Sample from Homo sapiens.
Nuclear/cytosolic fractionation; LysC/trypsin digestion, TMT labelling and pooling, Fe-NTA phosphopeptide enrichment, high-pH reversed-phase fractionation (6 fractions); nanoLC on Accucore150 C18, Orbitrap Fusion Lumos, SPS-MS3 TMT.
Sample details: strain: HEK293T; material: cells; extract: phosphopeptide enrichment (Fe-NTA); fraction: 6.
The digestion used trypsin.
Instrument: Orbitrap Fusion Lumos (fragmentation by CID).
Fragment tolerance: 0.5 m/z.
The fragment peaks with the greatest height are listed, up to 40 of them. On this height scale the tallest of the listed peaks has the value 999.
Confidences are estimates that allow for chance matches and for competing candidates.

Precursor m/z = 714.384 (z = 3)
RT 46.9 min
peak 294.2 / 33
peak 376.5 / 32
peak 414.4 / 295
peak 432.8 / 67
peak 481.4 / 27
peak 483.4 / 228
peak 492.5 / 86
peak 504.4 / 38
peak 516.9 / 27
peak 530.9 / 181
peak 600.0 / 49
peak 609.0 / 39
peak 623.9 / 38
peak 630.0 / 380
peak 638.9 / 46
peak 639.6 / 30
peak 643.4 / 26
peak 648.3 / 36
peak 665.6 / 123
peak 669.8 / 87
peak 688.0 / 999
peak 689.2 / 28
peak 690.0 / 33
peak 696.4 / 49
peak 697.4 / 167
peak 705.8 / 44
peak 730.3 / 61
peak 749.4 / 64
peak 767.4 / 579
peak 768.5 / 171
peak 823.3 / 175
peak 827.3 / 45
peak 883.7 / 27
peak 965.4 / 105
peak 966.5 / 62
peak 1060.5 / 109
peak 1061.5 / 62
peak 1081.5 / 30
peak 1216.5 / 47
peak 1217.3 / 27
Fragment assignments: {"504.4": "y2 +QK[TMT6plex]", "730.3": "y4 +PE", "827.3": "y5 +P", "414.4": "y5++", "1081.5": "y7 +SS[Phospho]", "688.0": "y10++ +PPV", "767.4": "b5", "432.8": "b6++ +P", "481.4": "b7++ +P", "1060.5": "b8 +V", "530.9": "b8++", "883.7": "b14++", "492.5": "y7-H3PO4++", "638.9": "y10-H3PO4++", "749.4": "b5-H2O", "1216.5": "b10-H3PO4", "609.0": "b10-H3PO4++", "697.4": "b11-H2O++", "705.8": "b12-H3PO4++", "768.5": "b5 M+1", "1061.5": "b8 M+1", "1217.3": "b10-H3PO4 M+1"}
Leading candidate: [TMT6plex]-HSLSIPPVSS[Phospho]PPEQK[TMT6plex] 0.90; else [TMT6plex]-HSLSIPPVS[Phospho]SPPEQK[TMT6plex] 0.05
Calculated monoisotopic mass: 2140.1335 Da
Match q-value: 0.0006
Taxon: Homo sapiens
Measured neutral mass: 2140.130 Da